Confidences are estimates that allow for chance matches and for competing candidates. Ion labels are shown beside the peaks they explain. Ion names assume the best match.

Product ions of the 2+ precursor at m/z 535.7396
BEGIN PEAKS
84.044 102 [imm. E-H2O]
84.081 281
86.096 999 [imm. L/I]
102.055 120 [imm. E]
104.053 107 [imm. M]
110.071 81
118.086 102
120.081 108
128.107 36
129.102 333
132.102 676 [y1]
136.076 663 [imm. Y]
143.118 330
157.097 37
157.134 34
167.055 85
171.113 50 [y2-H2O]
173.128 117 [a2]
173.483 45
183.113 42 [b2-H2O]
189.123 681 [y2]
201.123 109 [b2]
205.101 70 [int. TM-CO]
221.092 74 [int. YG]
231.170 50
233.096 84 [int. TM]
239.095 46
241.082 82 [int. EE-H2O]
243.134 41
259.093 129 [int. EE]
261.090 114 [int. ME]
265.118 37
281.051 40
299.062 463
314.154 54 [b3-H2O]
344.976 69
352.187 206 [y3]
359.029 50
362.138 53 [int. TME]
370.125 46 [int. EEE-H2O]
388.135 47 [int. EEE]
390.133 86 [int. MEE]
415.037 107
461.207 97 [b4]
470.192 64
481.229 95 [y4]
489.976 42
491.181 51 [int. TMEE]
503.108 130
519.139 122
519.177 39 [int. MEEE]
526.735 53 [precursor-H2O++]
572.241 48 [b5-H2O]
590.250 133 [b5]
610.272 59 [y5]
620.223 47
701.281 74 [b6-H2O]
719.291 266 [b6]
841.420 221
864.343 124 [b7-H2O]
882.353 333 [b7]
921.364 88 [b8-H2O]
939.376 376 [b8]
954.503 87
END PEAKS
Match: VTMEEEYGL
Assignment confidence: confident, 99%
Alternatives: none close
Modifications: none
Explained intensity: 68%
Bond coverage: 6 of 8
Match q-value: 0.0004
From protein: Cerebellar degeneration-related protein 2 (CDR2, Q01850)
Location: 217-225
Order taken from the database: V1-T2, M3-E4

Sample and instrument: The origin of the sample is Homo sapiens. Experimental condition: run type: fraction series; strain: SK-N-MC expressing HLA-A*02:01; material: cells; health: Ewing sarcoma; treatment: interferon gamma; dose: 100 IU/mL; time: 24 h; extract: HLA class I peptides (bb7.2 immunoprecipitation); fraction: 10. Peptides analyzed as is, no protease digest. Instrument used: Orbitrap Fusion. Fragmentation used: HCD.